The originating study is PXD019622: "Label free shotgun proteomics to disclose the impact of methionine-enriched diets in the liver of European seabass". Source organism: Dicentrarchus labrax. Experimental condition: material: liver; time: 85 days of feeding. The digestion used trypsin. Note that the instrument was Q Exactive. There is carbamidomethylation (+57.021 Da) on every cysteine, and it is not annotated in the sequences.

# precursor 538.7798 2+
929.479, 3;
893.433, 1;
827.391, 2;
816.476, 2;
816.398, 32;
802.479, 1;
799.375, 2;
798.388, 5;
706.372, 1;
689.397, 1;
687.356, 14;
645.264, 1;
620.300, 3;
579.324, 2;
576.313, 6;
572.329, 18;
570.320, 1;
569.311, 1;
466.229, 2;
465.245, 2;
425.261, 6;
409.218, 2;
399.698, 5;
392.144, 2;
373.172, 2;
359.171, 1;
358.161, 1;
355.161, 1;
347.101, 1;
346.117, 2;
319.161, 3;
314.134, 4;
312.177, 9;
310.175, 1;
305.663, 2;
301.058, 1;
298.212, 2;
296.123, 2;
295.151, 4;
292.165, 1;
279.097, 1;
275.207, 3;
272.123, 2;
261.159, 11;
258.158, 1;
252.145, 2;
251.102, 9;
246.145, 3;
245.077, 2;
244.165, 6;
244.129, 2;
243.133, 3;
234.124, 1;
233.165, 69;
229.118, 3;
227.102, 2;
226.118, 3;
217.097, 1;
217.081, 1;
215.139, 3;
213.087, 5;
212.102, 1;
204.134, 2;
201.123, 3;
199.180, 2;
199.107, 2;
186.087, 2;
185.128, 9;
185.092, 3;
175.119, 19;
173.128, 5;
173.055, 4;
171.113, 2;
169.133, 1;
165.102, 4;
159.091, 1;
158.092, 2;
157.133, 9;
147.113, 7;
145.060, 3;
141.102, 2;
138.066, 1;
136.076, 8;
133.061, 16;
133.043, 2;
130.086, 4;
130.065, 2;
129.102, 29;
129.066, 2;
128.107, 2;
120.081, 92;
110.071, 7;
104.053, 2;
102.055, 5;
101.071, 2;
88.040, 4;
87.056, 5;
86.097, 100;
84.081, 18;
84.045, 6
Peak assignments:
immonium E-H2O	84.045
immonium L/I	86.097
immonium D	88.040
immonium E	102.055
immonium H	110.071
immonium F	120.081
y1-NH3	158.092
y1	175.119
int IE-CO	215.139
int ED-CO	217.081
a2	233.165
int IE	243.133
int ED	245.077
b2	261.159
y2-NH3	295.151
y2	312.177
int IED	358.161
int EDF	392.144
y6-H2O²⁺	399.698
y3	425.261
y7²⁺	465.245
y4	572.329
y5	687.356
y6-H2O	798.388
y6-NH3	799.375
y6	816.398
y7	929.479
Candidates, best first:
1. FIEDFIHR (prob. 0.99)
PTMs: none
Precursor error: -0.0 ppm
Explained intensity: 63%
Bonds covered: 7 of 7
Protein match: Peptidase S1 domain-containing protein (LOC127357031, A0A8P4PWG6)
Position in protein: 262-269
Taxon: Dicentrarchus labrax